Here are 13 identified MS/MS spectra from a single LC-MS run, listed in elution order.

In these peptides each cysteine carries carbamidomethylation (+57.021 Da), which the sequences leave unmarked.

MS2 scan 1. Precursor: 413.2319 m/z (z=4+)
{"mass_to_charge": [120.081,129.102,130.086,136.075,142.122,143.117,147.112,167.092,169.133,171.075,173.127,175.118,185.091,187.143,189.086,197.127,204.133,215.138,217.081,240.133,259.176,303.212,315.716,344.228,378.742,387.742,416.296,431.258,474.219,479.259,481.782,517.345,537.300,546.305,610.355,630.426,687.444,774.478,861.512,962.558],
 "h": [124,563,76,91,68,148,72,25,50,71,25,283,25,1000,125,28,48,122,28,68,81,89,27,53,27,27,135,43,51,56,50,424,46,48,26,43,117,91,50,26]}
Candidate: TLSEKETSSGLTLKR 0.99
Labelled peaks: y1 at 175.12, y2 at 303.21, y3 at 416.30, y4 at 517.35, y4 2+ at 259.18, y5 at 630.43, y5 2+ at 315.72, y6 at 687.44, y6 2+ at 344.23, y7 at 774.48, y7 2+ at 387.74, y8 at 861.51, y8 2+ at 431.26, y9 at 962.56, y9 2+ at 481.78, y10 2+ at 546.31, y11 2+ at 610.36, y13 3+ at 479.26, b2 at 215.14, y7-H2O 2+ at 378.74, y10-H2O 2+ at 537.30, b2-H2O at 197.13, a2 at 187.14, int. TS-H2O at 171.08, int. TS at 189.09, int. SE at 217.08, int. SEKE at 474.22

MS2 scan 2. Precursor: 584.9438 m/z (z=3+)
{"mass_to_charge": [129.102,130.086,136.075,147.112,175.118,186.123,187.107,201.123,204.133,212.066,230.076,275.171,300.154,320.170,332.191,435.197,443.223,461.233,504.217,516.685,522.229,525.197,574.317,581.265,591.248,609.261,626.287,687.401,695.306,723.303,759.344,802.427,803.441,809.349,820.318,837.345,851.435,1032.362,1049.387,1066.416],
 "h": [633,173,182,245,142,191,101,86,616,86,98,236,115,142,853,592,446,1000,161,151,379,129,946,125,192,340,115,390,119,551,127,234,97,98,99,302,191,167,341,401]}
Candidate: RYDSSNNNDLIEGAGK 0.99
Labelled peaks: y1 at 147.11, y2 at 204.13, y3 at 275.17, y4 at 332.19, y5 at 461.23, y6 at 574.32, y7 at 687.40, y8 at 802.43, b2 at 320.17, b3 at 435.20, b4 at 522.23, b5 at 609.26, b6 at 723.30, b7 at 837.35, b9 at 1066.42, y1-H2O at 129.10, y1-NH3 at 130.09, y2-H2O at 186.12, y2-NH3 at 187.11, y5-H2O at 443.22, b4-H2O at 504.22, b5-H2O at 591.25, b7-NH3 at 820.32, b9-NH3 at 1049.39, b9-NH3 2+ at 525.20, a5 at 581.27, a6 at 695.31, a7 at 809.35, int. ND at 230.08, int. IEG at 300.15, Imm-Y at 136.08

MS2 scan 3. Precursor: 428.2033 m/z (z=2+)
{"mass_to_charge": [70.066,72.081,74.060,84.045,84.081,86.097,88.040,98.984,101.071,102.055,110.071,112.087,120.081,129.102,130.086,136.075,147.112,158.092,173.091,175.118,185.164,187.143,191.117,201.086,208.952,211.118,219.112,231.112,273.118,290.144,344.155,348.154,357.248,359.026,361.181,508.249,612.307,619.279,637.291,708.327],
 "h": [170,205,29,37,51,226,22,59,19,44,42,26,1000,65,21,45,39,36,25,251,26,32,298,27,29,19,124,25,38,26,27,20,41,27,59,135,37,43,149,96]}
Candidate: FAEFADR 0.99
Labelled peaks: y1 at 175.12, y2 at 290.14, y3 at 361.18, y4 at 508.25, y5 at 637.29, y6 at 708.33, b2 at 219.11, b3 at 348.15, y1-NH3 at 158.09, y2-NH3 at 273.12, y3-NH3 at 344.16, y5-H2O at 619.28, a2 at 191.12, int. AE-CO at 173.09, int. AE at 201.09, Imm-E-H2O at 84.05, Imm-D at 88.04, Imm-E at 102.06, Imm-R-NH3 at 112.09, Imm-F at 120.08

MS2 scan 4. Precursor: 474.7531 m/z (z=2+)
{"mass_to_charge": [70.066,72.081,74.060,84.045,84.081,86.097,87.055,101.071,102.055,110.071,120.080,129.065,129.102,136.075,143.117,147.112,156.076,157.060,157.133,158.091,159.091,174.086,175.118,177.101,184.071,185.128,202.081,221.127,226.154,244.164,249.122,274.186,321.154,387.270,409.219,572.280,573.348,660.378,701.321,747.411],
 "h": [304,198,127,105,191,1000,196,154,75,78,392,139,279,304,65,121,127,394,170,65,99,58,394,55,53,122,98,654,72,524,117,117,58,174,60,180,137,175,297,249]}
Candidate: IAEYLDPK 0.90
Labelled peaks: y1 at 147.11, y2 at 244.16, b2 at 185.13, y1-H2O at 129.10, y2-H2O at 226.15, a2 at 157.13, Imm-P at 70.07, Imm-E-H2O at 84.05, Imm-K-NH3 at 84.08, Imm-L/I at 86.10, Imm-E at 102.06, Imm-Y at 136.08

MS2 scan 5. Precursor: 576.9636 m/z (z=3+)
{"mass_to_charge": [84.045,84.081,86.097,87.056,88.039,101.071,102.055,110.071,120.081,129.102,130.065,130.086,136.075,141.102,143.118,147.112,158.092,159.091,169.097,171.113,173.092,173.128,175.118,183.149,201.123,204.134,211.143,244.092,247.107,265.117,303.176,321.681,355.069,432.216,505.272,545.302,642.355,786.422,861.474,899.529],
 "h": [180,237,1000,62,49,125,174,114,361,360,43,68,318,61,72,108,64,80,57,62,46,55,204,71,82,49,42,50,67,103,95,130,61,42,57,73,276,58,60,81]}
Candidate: NEKGTSLEDIPLEQR 0.90
Labelled peaks: y1 at 175.12, y2 at 303.18, y3 at 432.22, y4 at 545.30, y5 at 642.36, y5 2+ at 321.68, b2 at 244.09, y1-NH3 at 158.09, a1 at 87.06, Imm-E-H2O at 84.05, Imm-K-NH3 at 84.08, Imm-L/I at 86.10, Imm-D at 88.04, Imm-Q at 101.07, Imm-E at 102.06

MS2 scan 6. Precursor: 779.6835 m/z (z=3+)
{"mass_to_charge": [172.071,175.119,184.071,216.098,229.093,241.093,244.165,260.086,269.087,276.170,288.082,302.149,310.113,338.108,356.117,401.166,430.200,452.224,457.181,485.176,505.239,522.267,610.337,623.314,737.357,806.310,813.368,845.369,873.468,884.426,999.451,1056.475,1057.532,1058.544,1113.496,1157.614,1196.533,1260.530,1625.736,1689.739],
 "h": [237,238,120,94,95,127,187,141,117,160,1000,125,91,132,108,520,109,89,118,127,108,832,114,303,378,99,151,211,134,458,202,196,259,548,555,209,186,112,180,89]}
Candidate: GNGGSFKPGFQM[+15.9949]GGDFNTPSYR 0.99
Labelled peaks: y1 at 175.12, y4 at 522.27, y5 at 623.31, y6 at 737.36, y7 at 884.43, y8 at 999.45, y9 at 1056.48, y10 at 1113.50, y11 at 1260.53, y15 at 1689.74, y15 2+ at 845.37, b2 at 172.07, b3 at 229.09, y4-NH3 at 505.24, y11-CH4SO at 1196.53, y15-CH4SO at 1625.74, y15-CH4SO 2+ at 813.37, b4-NH3 at 269.09, b5-NH3 at 356.12, int. NT at 216.10, int. FK at 276.17, int. PGF at 302.15

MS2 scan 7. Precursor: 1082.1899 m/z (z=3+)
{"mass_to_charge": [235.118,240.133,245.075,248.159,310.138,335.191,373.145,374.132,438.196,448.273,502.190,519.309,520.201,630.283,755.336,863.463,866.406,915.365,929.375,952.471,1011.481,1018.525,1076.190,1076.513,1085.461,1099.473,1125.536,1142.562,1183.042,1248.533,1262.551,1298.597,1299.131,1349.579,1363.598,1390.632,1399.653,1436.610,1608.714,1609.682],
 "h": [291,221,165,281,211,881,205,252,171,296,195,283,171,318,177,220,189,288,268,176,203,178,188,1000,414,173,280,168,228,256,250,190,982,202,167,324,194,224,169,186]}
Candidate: QFDEKPHLLDANPTERPDYDACIAISTK 0.90
Labelled peaks: y2 at 248.16, y3 at 335.19, y4 at 448.27, y5 at 519.31, y8 at 863.46, y18 2+ at 1011.48, y20 2+ at 1125.54, y23 2+ at 1299.13, b4 at 520.20, b3-H2O at 373.15, b3-NH3 at 374.13, b4-H2O at 502.19, b5-H2O at 630.28, b20-NH3 2+ at 1183.04, b24-NH3 2+ at 1390.63, parent-H2O 3+ at 1076.19, parent-NH3 3+ at 1076.51, int. PH at 235.12, int. DE at 245.08

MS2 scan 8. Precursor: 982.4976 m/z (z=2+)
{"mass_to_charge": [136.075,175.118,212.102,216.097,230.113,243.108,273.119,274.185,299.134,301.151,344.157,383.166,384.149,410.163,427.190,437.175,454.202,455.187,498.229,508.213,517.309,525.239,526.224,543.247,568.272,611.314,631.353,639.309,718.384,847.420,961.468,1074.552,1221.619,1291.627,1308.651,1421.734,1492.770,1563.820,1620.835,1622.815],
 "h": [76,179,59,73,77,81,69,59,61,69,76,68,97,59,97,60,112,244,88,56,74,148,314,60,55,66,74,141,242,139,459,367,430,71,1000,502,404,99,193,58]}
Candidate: AGNTGAALSFINESNSGVVR 0.99
Labelled peaks: y1 at 175.12, y2 at 274.19, y5 at 517.31, y6 at 631.35, y7 at 718.38, y8 at 847.42, y9 at 961.47, y10 at 1074.55, y11 at 1221.62, y11 2+ at 611.31, y12 at 1308.65, y13 at 1421.73, y14 at 1492.77, y15 at 1563.82, y16 at 1620.84, b3 at 243.11, b4 at 344.16, b7 at 543.25, y12-NH3 at 1291.63, b5-H2O at 383.17, b5-NH3 at 384.15, b6-H2O at 454.20, b6-NH3 at 455.19, b7-H2O at 525.24, b7-NH3 at 526.22, b8-NH3 at 639.31, int. TGA-H2O at 212.10, int. NT at 216.10, int. TGA at 230.11, int. GNT at 273.12, int. TGAA at 301.15

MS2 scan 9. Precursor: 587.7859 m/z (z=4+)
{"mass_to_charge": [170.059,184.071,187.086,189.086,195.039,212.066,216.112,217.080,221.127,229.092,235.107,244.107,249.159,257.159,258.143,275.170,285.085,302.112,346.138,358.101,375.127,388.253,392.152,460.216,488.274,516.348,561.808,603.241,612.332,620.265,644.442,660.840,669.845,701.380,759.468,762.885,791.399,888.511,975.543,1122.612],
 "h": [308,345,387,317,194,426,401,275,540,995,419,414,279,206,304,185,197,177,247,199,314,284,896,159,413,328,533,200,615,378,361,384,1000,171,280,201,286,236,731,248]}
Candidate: NNYLDFGWDTFSEDKKLQK 0.99
Labelled peaks: y2 at 275.17, y3 at 388.25, y4 at 516.35, y5 at 644.44, y6 at 759.47, y7 at 888.51, y8 at 975.54, y8 2+ at 488.27, y9 at 1122.61, y9 2+ at 561.81, y10 2+ at 612.33, y11 2+ at 669.85, y12 2+ at 762.89, y13 2+ at 791.40, b2 at 229.09, b3 at 392.15, b5 at 620.27, y2-H2O at 257.16, y2-NH3 at 258.14, y11-H2O 2+ at 660.84, b2-NH3 at 212.07, b3-NH3 at 375.13, b5-NH3 at 603.24, int. DT-CO at 189.09, int. GW-CO at 216.11, int. DT at 217.08, int. FS at 235.11, int. GW at 244.11, int. WD at 302.11

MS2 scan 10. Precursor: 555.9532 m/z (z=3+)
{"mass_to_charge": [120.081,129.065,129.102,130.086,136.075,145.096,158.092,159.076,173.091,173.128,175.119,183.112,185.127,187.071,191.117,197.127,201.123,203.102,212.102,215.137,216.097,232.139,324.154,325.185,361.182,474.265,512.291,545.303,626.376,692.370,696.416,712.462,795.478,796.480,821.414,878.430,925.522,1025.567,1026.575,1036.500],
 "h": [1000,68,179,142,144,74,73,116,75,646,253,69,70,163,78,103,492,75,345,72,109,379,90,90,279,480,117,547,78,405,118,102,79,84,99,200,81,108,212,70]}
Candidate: TTNSLLSAGEFALEGR 0.99
Labelled peaks: y1 at 175.12, y2 at 232.14, y3 at 361.18, y4 at 474.27, y5 at 545.30, y6 at 692.37, y7 at 821.41, y8 at 878.43, y10 at 1036.50, b2 at 203.10, y1-NH3 at 158.09, int. AG at 129.07, int. SA at 159.08, int. AL at 185.13, int. GE at 187.07, int. TN at 216.10, Imm-F at 120.08
Looks chimeric with: TVIPNITEVALSLHR, charge 3, m/z 554.99; its peaks: b2 at 201.12, y4 at 512.29, y6 at 696.42, y7 at 795.48, y9 at 1025.57

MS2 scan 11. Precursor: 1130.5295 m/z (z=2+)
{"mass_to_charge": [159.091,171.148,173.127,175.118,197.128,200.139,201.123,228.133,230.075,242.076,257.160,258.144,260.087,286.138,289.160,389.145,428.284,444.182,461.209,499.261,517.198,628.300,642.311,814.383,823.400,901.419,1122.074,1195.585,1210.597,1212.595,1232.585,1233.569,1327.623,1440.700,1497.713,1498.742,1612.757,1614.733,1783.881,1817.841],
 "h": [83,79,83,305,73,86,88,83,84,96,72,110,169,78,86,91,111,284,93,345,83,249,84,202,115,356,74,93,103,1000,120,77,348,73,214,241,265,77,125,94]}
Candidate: DGSFAGLDGLDPTLSWEHSQK 0.99
Labelled peaks: y4 at 499.26, y5 at 628.30, y6 at 814.38, y7 at 901.42, y10 at 1212.60, y11 at 1327.62, y12 at 1440.70, y13 at 1497.71, y14 at 1612.76, b3 at 260.09, y2-H2O at 257.16, y2-NH3 at 258.14, b3-H2O at 242.08, b4-H2O at 389.15, b6-H2O at 517.20, b16-H2O at 1614.73, int. LS-CO at 173.13, int. LS at 201.12, int. GLD at 286.14, Imm-W at 159.09

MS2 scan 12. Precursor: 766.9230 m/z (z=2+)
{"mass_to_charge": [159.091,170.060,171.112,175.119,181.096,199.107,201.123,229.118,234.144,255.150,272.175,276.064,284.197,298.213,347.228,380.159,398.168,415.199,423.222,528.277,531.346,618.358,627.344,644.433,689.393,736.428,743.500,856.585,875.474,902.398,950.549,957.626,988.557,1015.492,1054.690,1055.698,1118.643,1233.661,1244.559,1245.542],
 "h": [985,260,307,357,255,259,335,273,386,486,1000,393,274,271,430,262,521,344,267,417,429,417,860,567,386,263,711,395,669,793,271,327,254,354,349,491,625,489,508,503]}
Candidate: WLDPATITLVFEK 0.90
Labelled peaks: y3 at 423.22, y6 at 736.43, y8 at 950.55, y10 at 1118.64, y11 at 1233.66, b3 at 415.20, y5-NH3 at 618.36, a2 at 272.18, Imm-W at 159.09

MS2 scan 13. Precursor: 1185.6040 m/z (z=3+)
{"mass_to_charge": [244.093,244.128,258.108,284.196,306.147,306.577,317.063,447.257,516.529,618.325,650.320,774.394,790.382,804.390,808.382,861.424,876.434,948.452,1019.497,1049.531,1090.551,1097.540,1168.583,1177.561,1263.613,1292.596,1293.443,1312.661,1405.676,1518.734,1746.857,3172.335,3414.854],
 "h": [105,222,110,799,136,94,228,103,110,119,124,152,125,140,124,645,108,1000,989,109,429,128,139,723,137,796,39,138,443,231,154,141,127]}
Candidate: GLLYVDEVNLLDDHLVDILLDSAASGWNTVER 0.90
Labelled peaks: y5 at 618.33, y6 at 804.39, y7 at 861.42, y8 at 948.45, y9 at 1019.50, y11 at 1177.56, y12 at 1292.60, y13 at 1405.68, y14 at 1518.73, y16 at 1746.86, b3 at 284.20, b4 at 447.26, y4-NH3 2+ at 244.13, y20-NH3 2+ at 1097.54, b14-NH3 2+ at 790.38

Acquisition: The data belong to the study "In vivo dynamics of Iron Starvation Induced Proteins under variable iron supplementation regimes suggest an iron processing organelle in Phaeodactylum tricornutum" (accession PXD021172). The material is from Phaeodactylum tricornutum. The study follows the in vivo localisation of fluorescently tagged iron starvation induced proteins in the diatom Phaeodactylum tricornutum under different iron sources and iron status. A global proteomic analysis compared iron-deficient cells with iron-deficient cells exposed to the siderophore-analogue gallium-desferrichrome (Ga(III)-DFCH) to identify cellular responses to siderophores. Digest: trypsin. Spectrometer: Q Exactive Plus.